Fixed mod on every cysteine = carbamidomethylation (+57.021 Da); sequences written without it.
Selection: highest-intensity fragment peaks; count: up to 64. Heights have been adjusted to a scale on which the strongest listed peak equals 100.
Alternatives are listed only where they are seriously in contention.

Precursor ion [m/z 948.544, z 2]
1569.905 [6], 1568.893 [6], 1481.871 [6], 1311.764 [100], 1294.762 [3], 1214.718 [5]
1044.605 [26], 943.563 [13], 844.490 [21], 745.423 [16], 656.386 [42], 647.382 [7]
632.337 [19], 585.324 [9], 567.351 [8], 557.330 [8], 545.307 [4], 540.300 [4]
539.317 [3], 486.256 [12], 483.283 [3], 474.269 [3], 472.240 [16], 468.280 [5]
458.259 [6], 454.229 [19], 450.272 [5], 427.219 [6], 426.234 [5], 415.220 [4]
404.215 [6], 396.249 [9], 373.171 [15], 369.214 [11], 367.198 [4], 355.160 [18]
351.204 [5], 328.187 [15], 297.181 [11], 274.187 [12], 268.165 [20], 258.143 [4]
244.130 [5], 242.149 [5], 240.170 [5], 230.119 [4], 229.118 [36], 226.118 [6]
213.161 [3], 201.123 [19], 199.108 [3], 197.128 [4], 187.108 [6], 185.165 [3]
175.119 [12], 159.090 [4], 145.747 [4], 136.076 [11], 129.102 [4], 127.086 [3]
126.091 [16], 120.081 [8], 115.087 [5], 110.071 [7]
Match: DLVSGLPK(+42.01)TVVISAAEVR
Match confidence: 0.99
Next best: none
Explained intensity: 76% | Backbone bonds with an ion: 15 of 17 | Source protein: Cell shape-determining protein MreB (mreB, Q9L1G6) | Position in protein: 234-251 | Taxon: Streptomyces coelicolor | Measured neutral mass: 1895.073 Da | Order taken from the database: D1-L2, A15-E16
Peak identities: 175.119 [y_1 +R], 274.187 [y_2 +V], 474.269 [y_4 +AE], 545.307 [y_5 +A], 632.337 [y_6 +S], 745.423 [y_7 +I], 844.490 [y_8 +V], 943.563 [y_9 +V], 1044.605 [y_10 +T], 1214.718 [y_11 +K(+42.01)], 1311.764 [y_12 +P], 656.386 [y_12(2+)], 1481.871 [y_14 +GL], 1568.893 [y_15 +S], 229.118 [b_2 +DL], 328.187 [b_3 +V], 415.220 [b_4 +S], 472.240 [b_5 +G], 585.324 [b_6 +L], 647.382 [y_12-18(2+)], 454.229 [b_5-18], 201.123 [a_2], 557.330 [a_6], 185.165 [LV-28 internal], 187.108 [VS internal], 213.161 [LV internal], 226.118 [VSG-18 internal], 240.170 [PK(+42.01)-28 internal], 244.130 [VSG internal], 258.143 [SGL internal], 268.165 [PK(+42.01) internal], 351.204 [PK(+42.01)T-18 internal], 369.214 [PK(+42.01)T internal], 468.280 [PK(+42.01)TV internal], 567.351 [PK(+42.01)TVV internal], 126.091 [imm K(ac)-17], 1569.905 [y_15+i]

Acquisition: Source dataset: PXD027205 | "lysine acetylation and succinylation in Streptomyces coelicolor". Organism of origin: Streptomyces coelicolor. Sample conditions: strain: M145; material: mycelium cells; medium: TSB with 50 mM glucose; time: log phase, 2 days. The protease used was trypsin. For these measurements the instrument was Q Exactive HF-X and fragmentation was done by HCD.